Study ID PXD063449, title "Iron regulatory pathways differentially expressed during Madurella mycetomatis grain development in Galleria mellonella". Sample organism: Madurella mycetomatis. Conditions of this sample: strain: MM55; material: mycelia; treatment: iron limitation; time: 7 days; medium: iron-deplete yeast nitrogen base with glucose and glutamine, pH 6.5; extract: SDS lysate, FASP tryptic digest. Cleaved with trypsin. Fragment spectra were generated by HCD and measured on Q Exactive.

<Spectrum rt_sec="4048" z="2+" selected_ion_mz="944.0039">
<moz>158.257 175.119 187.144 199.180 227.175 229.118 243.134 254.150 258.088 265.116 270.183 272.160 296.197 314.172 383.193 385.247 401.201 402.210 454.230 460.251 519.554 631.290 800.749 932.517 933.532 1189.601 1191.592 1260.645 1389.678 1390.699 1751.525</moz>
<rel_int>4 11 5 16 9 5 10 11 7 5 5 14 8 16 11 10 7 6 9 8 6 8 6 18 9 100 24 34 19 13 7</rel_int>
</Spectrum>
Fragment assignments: 175.119 -> y1 +R, 460.251 -> y4 +GVE, 932.517 -> y8, 1189.601 -> y10 +PC[Carbamidomethyl], 1260.645 -> y11 +A, 1389.678 -> y12 +E, 227.175 -> b2 +LI, 385.247 -> b4 +SA, 296.197 -> b3-H2O, 199.180 -> a2, 229.118 -> int VE, 243.134 -> int LE, 254.150 -> int ISA-H2O, 258.088 -> int PC[Carbamidomethyl], 270.183 -> int IVG, 272.160 -> int ISA, 314.172 -> int ALE, 401.201 -> int SALE, 631.290 -> int PC[Carbamidomethyl]PYI
Peptide matches:
- LISALEAPC[Carbamidomethyl]PYIVGVER [0.99]
Modified residues: carbamidomethylation on C9
Calculated mass: 1885.9972 Da
Precursor error: -2.1 ppm
Explained intensity: 75%
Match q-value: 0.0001
From protein: DENN domain-containing protein 5B (MMYC01_201404, A0A175WBW6)
Location: 616-632
Organism: Madurella mycetomatis